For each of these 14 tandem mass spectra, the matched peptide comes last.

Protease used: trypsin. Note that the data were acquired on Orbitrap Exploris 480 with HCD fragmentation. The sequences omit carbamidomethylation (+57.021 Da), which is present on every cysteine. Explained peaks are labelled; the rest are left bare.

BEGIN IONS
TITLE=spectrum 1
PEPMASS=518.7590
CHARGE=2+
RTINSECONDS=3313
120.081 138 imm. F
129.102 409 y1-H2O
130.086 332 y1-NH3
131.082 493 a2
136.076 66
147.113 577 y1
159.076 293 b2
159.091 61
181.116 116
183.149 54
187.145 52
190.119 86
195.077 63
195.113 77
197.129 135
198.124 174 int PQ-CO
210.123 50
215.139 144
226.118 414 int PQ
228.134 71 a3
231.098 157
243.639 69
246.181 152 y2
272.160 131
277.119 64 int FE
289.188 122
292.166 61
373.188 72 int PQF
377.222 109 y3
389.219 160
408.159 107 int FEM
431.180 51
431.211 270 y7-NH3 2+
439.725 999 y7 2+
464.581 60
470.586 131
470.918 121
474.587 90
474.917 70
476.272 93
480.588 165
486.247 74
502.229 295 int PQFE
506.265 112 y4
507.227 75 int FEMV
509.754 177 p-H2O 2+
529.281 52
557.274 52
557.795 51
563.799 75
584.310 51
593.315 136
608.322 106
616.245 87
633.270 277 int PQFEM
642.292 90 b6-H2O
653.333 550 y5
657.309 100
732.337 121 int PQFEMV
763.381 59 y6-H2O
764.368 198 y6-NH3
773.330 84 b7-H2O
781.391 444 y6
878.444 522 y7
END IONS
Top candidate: GTPQFEMVK
ID confidence: 99%
Backbone bonds with an ion: 7 of 8
Stretches of unproven order: G1-T2

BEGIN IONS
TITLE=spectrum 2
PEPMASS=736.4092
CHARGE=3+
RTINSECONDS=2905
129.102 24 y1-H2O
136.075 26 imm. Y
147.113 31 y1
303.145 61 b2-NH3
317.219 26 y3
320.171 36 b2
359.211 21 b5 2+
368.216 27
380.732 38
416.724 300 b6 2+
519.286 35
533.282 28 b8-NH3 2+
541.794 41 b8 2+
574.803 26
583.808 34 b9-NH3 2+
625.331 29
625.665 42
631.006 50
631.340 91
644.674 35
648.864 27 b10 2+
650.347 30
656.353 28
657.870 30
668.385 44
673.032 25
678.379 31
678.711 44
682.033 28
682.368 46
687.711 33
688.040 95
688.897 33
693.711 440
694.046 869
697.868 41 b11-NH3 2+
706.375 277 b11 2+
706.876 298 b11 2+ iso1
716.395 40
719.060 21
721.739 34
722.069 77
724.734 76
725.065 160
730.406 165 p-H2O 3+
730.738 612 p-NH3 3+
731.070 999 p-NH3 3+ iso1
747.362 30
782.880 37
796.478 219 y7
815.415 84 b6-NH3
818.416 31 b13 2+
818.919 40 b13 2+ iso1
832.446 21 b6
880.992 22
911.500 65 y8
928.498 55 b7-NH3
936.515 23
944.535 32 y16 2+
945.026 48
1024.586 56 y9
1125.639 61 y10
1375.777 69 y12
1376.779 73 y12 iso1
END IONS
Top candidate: YRQLRDLHTLDSHVRGIK
ID confidence: 99%
Backbone bonds with an ion: 10 of 17
Stretches of unproven order: Y1-R2, Q3-R5, L7-H8, S12-H13, V14-R15, G16-I17

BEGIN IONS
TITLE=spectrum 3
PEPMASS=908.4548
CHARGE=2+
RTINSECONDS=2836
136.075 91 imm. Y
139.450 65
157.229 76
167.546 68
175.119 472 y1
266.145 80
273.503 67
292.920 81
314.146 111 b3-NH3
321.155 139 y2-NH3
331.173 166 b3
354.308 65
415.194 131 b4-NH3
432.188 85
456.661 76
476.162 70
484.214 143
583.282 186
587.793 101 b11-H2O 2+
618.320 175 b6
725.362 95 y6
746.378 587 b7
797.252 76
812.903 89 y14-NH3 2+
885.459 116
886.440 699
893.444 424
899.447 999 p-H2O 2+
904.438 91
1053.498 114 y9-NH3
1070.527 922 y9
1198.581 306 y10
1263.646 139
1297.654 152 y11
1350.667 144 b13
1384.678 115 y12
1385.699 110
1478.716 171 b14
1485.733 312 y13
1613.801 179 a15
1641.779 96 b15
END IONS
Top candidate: SSRTSVQPTFTASQYR
ID confidence: 99%
Backbone bonds with an ion: 9 of 15
Stretches of unproven order: S1-R3, P8-F10, T11-S13

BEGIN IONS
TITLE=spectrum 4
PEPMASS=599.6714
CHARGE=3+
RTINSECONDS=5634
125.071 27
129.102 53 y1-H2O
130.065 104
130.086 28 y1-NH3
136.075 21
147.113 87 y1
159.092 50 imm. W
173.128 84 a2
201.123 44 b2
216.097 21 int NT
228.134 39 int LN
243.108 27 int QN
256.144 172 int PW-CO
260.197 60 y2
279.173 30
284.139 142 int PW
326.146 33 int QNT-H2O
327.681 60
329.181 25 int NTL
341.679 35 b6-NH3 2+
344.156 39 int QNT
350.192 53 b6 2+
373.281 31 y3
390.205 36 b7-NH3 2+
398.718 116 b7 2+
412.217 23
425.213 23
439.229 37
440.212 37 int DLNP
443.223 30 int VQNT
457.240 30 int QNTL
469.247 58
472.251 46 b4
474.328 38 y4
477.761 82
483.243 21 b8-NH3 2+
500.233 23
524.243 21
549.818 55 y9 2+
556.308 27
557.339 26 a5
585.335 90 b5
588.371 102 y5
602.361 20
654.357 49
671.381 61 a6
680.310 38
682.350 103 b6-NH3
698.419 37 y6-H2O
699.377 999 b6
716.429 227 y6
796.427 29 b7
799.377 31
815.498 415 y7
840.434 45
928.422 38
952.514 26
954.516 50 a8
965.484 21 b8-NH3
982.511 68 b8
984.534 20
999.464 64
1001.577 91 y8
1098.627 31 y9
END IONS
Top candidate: SLRDLNPWVQNTLLK
ID confidence: 99%
Backbone bonds with an ion: 12 of 14
Stretches of unproven order: S1-L2, R3-D4

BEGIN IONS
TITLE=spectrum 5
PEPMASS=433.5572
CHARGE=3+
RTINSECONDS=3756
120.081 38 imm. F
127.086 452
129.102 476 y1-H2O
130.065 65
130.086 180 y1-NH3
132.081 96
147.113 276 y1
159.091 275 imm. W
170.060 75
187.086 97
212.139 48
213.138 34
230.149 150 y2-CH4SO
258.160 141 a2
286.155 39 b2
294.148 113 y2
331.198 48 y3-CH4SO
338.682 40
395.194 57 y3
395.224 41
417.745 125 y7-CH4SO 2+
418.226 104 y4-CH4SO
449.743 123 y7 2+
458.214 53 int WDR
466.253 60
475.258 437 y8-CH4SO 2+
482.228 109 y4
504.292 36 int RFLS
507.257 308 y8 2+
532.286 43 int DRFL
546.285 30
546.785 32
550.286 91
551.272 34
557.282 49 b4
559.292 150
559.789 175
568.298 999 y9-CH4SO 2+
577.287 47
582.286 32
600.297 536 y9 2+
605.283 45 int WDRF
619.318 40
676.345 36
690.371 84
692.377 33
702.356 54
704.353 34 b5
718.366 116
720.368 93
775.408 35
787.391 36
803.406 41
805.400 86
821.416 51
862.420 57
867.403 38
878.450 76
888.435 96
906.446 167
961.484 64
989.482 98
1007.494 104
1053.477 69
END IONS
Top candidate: VWDRFLSTM[Oxidation]K
ID confidence: 99%
Backbone bonds with an ion: 9 of 9
Stretches of unproven order: none

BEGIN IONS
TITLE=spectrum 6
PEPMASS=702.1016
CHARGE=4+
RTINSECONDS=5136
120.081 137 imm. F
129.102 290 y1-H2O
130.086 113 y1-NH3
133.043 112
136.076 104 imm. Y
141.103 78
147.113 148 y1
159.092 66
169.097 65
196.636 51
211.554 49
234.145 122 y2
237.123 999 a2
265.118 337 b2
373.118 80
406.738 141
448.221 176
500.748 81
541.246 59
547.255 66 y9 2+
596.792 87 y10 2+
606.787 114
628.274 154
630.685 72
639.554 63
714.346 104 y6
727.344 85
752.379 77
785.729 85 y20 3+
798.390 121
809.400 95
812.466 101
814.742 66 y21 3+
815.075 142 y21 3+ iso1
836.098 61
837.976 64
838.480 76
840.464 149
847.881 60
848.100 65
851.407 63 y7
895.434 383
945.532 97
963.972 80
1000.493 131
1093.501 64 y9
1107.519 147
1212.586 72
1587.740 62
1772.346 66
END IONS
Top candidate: TYVSTTLIRTNSEFVNQHGEFFSK
ID confidence: 90%
Backbone bonds with an ion: 9 of 23
Stretches of unproven order: T1-Y2, T5-F14, N16-Q17, G19-F22

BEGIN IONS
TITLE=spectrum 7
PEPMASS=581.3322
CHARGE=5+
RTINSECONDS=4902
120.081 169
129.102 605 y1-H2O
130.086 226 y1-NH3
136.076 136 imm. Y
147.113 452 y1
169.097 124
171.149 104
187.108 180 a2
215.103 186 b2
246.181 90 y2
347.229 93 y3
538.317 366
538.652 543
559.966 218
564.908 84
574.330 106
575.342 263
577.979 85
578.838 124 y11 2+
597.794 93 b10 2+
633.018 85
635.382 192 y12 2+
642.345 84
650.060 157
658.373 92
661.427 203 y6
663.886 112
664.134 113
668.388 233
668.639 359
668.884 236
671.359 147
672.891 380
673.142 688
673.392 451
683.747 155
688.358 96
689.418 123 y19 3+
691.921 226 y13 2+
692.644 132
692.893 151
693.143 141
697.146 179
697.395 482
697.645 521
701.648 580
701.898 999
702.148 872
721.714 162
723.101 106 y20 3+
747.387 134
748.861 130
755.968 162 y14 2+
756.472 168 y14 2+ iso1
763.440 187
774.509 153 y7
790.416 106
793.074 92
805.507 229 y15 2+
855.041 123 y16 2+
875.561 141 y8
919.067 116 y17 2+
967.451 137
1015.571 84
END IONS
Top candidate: VDTRYTTTQQVVKLIGSHTISKVTVK
ID confidence: 99%
Backbone bonds with an ion: 16 of 25
Stretches of unproven order: V1-D2, T3-T6, T8-Q9, G16-H18, S21-V23

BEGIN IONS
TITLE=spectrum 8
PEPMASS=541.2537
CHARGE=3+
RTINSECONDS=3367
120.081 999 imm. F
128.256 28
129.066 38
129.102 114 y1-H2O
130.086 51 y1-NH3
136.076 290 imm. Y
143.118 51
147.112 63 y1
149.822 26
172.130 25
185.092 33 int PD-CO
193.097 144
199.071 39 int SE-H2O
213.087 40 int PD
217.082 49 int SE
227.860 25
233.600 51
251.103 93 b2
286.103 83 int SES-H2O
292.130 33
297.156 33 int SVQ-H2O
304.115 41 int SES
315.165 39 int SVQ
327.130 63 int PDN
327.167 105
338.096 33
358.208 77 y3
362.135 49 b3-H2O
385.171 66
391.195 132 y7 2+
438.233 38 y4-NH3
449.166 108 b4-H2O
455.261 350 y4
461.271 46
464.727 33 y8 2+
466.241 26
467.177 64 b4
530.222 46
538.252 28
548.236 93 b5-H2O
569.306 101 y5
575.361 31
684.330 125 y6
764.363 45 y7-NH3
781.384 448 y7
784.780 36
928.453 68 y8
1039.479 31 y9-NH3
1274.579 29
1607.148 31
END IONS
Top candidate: YSESVQFPDNPPNK
ID confidence: 99%
Backbone bonds with an ion: 9 of 13
Stretches of unproven order: Y1-S2, E3-S4, V5-Q6, P12-N13

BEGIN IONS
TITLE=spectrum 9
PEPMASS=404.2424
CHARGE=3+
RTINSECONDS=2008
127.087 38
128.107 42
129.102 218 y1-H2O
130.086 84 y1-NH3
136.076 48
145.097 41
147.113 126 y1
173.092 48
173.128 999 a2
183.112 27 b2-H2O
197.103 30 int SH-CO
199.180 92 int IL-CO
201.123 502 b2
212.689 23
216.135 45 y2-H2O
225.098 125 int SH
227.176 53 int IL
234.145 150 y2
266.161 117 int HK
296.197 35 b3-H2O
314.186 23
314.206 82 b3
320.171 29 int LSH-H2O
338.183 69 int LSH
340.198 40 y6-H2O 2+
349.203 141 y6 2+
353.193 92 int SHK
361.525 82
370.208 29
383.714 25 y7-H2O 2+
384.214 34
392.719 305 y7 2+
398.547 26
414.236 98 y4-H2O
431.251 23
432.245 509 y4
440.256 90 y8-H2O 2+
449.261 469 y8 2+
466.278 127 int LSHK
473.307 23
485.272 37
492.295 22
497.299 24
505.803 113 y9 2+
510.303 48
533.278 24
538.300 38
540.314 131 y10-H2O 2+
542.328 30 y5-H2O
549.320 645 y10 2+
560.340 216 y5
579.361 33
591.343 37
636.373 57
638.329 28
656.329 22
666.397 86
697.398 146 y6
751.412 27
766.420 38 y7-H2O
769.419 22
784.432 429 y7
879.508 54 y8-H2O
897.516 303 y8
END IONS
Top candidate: ISILSHKPTSK
ID confidence: 99%
Backbone bonds with an ion: 9 of 10
Stretches of unproven order: P8-T9

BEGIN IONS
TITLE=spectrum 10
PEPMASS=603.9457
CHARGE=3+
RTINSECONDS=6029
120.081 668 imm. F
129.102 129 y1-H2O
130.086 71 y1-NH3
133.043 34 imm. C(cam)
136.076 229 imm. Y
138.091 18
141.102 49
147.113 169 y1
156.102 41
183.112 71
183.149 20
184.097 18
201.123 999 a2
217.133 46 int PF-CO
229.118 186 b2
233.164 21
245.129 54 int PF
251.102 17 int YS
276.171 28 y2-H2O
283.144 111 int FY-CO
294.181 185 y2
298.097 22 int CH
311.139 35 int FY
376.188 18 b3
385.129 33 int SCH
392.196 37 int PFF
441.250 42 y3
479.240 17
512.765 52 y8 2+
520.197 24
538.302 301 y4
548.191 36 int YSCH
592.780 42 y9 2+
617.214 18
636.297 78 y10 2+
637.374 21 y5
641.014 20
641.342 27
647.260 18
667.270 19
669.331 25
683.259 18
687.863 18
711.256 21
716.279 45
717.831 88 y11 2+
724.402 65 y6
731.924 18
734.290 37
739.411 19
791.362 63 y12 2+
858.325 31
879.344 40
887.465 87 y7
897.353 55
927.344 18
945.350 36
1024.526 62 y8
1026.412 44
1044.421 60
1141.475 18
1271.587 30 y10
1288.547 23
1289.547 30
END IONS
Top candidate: DLFYSCHYSVPFFK
ID confidence: 99%
Backbone bonds with an ion: 12 of 13
Stretches of unproven order: D1-L2

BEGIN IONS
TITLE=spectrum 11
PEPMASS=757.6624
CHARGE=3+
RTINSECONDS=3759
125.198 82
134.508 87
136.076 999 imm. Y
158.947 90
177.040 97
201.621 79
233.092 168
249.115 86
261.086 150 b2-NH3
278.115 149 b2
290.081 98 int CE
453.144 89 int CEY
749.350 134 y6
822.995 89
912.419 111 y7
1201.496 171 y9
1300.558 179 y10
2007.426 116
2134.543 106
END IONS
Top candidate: YNQVDDHVVCEYCEAEIK
ID confidence: 90%
Backbone bonds with an ion: 5 of 17
Stretches of unproven order: Y1-N2, Q3-V8, C10-E11, C13-K18

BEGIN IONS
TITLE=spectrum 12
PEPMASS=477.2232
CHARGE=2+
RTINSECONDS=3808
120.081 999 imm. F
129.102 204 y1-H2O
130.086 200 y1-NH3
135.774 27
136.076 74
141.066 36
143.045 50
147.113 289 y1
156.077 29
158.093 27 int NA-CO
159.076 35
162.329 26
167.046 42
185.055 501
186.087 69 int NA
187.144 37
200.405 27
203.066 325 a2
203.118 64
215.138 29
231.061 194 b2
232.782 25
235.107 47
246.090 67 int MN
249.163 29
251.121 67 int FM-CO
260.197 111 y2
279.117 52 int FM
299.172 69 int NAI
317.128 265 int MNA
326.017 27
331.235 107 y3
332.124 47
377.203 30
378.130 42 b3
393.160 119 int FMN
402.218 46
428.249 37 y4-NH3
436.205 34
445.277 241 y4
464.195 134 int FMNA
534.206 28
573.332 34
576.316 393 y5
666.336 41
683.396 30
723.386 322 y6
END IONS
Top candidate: DDFMNAIK
ID confidence: 99%
Backbone bonds with an ion: 6 of 7
Stretches of unproven order: none

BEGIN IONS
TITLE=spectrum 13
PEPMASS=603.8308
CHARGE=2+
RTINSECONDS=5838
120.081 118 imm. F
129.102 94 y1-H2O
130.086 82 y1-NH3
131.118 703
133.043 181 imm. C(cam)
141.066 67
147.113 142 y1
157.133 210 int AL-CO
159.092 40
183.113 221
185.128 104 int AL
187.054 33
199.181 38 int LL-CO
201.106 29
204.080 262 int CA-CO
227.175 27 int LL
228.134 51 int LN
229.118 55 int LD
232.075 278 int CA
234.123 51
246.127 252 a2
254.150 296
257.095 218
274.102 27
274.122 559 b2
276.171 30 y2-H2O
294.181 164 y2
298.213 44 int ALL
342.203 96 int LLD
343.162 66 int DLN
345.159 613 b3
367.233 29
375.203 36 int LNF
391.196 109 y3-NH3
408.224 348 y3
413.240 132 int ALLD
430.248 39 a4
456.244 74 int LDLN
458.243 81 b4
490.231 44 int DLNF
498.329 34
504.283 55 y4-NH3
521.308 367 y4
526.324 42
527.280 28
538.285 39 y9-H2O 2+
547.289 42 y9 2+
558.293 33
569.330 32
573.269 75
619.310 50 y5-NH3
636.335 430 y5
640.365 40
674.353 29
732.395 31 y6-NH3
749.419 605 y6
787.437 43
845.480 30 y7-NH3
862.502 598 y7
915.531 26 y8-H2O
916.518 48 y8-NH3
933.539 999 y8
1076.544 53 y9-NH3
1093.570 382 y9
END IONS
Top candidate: ICALLDLNFK
ID confidence: 99%
Backbone bonds with an ion: 9 of 9
Stretches of unproven order: none

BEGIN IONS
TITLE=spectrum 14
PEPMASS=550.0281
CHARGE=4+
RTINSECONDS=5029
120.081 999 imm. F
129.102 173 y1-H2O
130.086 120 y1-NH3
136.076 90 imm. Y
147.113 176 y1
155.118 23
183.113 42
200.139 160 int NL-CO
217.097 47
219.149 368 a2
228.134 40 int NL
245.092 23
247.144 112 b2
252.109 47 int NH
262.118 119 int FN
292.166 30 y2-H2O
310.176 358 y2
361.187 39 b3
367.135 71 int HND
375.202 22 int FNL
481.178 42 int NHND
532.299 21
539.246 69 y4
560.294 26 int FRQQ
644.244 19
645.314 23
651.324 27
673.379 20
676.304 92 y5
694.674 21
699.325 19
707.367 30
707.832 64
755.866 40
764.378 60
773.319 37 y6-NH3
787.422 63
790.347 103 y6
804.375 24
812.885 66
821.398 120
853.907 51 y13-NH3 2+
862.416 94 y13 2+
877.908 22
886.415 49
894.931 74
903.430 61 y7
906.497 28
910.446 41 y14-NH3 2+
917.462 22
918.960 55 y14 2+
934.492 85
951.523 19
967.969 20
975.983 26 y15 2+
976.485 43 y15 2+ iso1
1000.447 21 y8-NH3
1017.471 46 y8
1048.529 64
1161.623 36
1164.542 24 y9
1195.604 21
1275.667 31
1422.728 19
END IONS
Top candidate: VFNLFRQQFNLNHNDYK
ID confidence: 99%
Backbone bonds with an ion: 11 of 16
Stretches of unproven order: V1-F2, F5-Q8, N14-D15